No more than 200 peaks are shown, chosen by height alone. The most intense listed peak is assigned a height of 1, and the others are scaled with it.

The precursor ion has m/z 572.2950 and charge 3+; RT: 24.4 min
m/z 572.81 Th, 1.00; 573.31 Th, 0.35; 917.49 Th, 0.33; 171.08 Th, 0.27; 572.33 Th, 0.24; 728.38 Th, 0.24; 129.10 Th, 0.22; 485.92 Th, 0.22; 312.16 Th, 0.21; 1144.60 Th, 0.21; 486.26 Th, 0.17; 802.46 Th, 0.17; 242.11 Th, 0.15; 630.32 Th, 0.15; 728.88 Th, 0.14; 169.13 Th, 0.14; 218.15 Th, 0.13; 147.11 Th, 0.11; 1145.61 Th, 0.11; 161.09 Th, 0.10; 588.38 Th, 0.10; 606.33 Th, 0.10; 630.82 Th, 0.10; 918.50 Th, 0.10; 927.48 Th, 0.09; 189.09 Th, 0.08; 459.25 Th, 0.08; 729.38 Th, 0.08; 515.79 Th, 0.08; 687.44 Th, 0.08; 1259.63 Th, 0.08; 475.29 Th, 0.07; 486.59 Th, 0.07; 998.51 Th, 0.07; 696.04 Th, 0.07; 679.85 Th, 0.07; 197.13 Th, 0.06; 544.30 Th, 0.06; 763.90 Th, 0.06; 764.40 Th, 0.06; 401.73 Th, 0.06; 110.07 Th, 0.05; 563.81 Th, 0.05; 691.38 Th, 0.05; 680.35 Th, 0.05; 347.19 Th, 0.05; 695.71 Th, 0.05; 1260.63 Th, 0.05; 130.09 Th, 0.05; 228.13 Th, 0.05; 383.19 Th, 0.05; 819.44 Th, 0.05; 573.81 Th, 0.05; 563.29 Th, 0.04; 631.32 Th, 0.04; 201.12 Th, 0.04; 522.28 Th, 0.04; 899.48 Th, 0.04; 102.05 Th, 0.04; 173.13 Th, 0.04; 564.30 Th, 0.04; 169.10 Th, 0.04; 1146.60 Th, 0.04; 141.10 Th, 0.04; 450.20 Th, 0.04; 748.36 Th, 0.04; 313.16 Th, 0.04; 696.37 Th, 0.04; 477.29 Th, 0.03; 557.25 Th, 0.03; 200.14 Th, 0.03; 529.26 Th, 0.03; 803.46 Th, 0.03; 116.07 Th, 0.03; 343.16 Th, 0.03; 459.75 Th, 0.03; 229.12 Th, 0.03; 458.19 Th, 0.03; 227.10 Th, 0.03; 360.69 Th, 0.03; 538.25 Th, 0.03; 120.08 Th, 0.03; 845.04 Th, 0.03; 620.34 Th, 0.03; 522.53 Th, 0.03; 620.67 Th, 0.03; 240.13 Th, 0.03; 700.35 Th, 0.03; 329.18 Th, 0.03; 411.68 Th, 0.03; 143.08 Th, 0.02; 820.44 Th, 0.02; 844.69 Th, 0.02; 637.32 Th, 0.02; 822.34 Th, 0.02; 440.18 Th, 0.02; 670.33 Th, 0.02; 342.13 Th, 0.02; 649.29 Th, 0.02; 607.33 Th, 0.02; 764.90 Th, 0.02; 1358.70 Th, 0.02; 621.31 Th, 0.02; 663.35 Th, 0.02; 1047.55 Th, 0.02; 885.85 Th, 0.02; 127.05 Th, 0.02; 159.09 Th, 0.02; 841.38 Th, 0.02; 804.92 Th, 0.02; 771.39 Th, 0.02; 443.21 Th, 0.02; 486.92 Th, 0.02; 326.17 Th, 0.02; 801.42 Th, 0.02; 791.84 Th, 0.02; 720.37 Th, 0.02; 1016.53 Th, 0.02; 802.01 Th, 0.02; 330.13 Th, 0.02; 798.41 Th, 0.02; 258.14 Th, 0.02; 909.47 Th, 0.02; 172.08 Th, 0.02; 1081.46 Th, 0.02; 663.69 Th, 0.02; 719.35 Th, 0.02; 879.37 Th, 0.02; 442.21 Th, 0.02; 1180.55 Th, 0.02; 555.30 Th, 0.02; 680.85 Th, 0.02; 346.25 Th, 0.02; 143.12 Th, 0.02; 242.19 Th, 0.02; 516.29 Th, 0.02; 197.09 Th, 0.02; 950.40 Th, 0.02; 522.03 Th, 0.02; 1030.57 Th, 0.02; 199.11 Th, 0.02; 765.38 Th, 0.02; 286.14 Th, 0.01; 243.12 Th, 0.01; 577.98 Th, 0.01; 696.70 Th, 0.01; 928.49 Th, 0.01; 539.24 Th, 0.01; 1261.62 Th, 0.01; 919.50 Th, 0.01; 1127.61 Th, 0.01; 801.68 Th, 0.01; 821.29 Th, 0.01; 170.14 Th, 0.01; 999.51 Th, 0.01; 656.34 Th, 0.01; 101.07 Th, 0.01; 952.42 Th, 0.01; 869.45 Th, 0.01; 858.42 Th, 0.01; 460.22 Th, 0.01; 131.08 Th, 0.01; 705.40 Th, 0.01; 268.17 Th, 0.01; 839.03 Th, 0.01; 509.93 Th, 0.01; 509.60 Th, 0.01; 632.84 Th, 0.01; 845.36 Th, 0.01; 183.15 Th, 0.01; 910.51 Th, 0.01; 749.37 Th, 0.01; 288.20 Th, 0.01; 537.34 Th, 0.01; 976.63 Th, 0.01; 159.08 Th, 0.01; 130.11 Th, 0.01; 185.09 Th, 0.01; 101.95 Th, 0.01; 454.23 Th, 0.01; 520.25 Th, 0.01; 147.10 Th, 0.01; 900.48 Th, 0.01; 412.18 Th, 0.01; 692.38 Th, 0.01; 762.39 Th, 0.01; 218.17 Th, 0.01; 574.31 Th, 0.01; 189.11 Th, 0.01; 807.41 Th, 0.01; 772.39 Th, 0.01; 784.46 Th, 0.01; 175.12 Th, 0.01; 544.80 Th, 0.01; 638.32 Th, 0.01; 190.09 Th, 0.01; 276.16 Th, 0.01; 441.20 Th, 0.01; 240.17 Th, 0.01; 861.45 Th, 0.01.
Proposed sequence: TSAPVDPEVQKLCAEK
Est. probability: 0.98
Formula: C73H123N19O26S; Backbone bonds with an ion: 14 of 15; Protein match: Methylmalonyl-CoA carboxytransferase (Amuc_2034, B2UP73); Residues: 376-391; Measured neutral mass: 1713.863 Da
Peaks accounted for: 101.07 [immonium Q], 102.05 [immonium E], 129.10 [y_1-H2O], 130.09 [y_1-NH3], 130.11 [y_1-H2O iso1], 147.11 [y_1], 161.09 [a_2], 171.08 [b_2-H2O], 172.08 [b_2-H2O iso1], 189.09 [b_2], 190.09 [b_2 iso1], 242.11 [b_3-H2O], 243.12 [b_3-H2O iso1], 258.14 [y_2-H2O], 268.17 [internal-APV], 276.16 [y_2], 312.16 [internal-PVD], 313.16 [internal-PVD iso1], 326.17 [internal-PEV], 329.18 [y_3-H2O], 342.13 [internal-DPE], 347.19 [y_3], 383.19 [internal-APVD], 441.20 [internal-VDPE], 450.20 [y_4], 454.23 [internal-PEVQ], 485.92 [y_13^3+], 486.26 [y_13^3+ iso1], 486.59 [y_13^3+ iso2], 486.92 [y_13^3+ iso3], 509.60 [y_14^3+], 509.93 [y_14^3+ iso1], 538.25 [internal-PVDPE], 563.29 [y_5], 563.81 [y_10-H2O^2+], 621.31 [y_11-H2O^2+], 630.32 [y_11^2+], 630.82 [y_11^2+ iso1], 631.32 [y_11^2+ iso2], 637.32 [internal-PVDPEV], 638.32 [internal-PVDPEV iso1], 679.85 [y_12^2+], 680.35 [y_12^2+ iso1], 680.85 [y_12^2+ iso2], 691.38 [y_6], 728.38 [y_13^2+], 728.88 [y_13^2+ iso1], 729.38 [y_13^2+ iso2], 763.90 [y_14^2+], 764.40 [y_14^2+ iso1], 764.90 [y_14^2+ iso2], 798.41 [y_15-H2O^2+], 807.41 [y_15^2+], 819.44 [y_7], 820.44 [y_7 iso1], 1047.55 [y_9], 1144.60 [y_10], 1145.61 [y_10 iso1], 1146.60 [y_10 iso2], 1259.63 [y_11], 1260.63 [y_11 iso1], 1358.70 [y_12]
Further peaks fit a co-eluting peptide: GGIDDVLKEAK, charge 2, m/z 572.81; its peaks: 218.15 [y_2], 228.13 [b_3], 343.16 [b_4], 458.19 [b_5], 475.29 [y_4], 557.25 [b_6], 687.44 [y_6], 802.46 [y_7], 917.49 [y_8], 927.48 [b_9], 998.51 [b_10], 1030.57 [y_9]

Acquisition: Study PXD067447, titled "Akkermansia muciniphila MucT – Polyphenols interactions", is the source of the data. Biological source: Akkermansia muciniphila ATCC BAA-835. Sample conditions: strain: MucT (ATCC BAA-835); material: cells; medium: basal medium; treatment: vehicle control; time: 21 h. The proteins underwent trypsin digestion. Measured on Orbitrap Exploris 480 (HCD).